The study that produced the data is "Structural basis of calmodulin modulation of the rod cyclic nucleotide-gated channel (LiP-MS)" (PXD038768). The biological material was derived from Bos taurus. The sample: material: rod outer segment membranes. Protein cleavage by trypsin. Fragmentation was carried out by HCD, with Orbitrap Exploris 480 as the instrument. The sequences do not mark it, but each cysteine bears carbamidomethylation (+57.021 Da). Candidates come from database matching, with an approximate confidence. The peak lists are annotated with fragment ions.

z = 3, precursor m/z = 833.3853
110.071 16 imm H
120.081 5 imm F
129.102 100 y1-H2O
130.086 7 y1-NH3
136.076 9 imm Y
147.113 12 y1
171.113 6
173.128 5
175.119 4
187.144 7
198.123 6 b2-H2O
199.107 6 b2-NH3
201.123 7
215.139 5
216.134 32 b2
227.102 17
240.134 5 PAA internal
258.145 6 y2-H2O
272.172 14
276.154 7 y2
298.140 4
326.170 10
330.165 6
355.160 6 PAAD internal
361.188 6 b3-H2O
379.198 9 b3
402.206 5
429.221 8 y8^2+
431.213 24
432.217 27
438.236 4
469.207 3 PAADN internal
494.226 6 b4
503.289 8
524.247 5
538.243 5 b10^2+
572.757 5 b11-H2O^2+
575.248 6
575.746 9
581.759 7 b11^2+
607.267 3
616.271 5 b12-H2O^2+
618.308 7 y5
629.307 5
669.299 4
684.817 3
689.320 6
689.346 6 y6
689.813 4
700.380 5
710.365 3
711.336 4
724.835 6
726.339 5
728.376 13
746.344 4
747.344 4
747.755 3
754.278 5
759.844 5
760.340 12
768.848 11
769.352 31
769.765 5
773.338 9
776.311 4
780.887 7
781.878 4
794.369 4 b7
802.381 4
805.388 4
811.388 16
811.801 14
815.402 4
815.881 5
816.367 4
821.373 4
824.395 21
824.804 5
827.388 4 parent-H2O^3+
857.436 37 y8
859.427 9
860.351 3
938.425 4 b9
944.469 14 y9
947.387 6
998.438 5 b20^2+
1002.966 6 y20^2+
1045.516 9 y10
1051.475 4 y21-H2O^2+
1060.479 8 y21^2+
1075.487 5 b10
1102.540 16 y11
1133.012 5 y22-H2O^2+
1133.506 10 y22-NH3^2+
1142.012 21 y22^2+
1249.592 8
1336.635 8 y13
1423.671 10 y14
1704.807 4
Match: SKYDSNVSGHSSFGTSPAADNLEK
Confidence in the match: high
PTMs: none
Error: -0.7 ppm
Source protein: OCIA domain-containing protein 1 (Ociad1, Q5E948)
Protein positions: 132-155
Taxon: Bos taurus
Stretches of unproven order: S1-K2, S5-V7, S8-G9, S12-F13, P17-A18, N21-L22